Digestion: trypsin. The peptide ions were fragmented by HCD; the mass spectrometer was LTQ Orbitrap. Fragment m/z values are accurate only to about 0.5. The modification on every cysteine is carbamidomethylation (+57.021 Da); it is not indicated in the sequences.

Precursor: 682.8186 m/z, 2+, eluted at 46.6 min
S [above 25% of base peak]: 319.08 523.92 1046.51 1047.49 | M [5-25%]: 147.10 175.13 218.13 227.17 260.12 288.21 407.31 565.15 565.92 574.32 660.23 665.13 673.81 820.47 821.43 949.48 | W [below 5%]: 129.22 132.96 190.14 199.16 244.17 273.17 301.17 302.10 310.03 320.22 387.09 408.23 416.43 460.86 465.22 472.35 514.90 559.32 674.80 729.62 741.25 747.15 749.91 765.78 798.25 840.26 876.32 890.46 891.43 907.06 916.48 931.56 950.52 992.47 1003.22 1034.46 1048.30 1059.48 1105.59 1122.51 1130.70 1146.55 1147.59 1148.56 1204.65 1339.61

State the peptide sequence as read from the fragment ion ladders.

In neutral form, the 2+ precursor at m/z 682.8186 has a mass of 1363.623 Da.

y series, reading in from the C-terminus, initial value water plus a proton (19.018):
y1 175.13: +156.11 = R
y2 288.21: +113.08 = L/I
y4 472.35: +184.14 = a gap that fits A + L/I, or P + S (order open)
y5 559.32: +86.97 = S
y6 660.23: +100.91 = T
y7 820.47: +160.24 = C(+57.02)
y8 949.48: +129.01 = E
y9 1046.51: +97.03 = P
y10 1147.59: +101.08 = T
y11 1204.65: +57.06 = G
Difference between MH+ and the last y ion: 159.98 = C(+57.02)

b series, N-terminal residue first, counted from a proton (1.007):
b2 218.13: +217.12 = a gap that fits C(+57.02) + G (order open)
b3 319.08: +100.95 = T

These singly charged ions give only part of the sequence: CGTPECTS[gap 184.14]LR. Mass does not tell L from I, so L stands for either.

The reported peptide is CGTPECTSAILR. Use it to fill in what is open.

- AI: calculated 184.121, observed 184.14
The whole peptide comes to 1363.622 Da, against 1363.623 measured.

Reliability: 0.99
Matched peaks:
132.96 a1
175.13 y1
190.14 a2
218.13 b2
288.21 y2
301.17 b3-H2O
302.10 b3-NH3
319.08 b3
472.35 y4
523.92 y9^2+
559.32 y5
565.15 y10-H2O^2+
574.32 y10^2+
660.23 y6
673.81 parent-H2O^2+
820.47 y7
821.43 y7 M+1
931.56 y8-H2O
949.48 y8
950.52 y8 M+1
1046.51 y9
1047.49 y9 M+1
1059.48 b10-H2O
1147.59 y10
1148.56 y10 M+1
1204.65 y11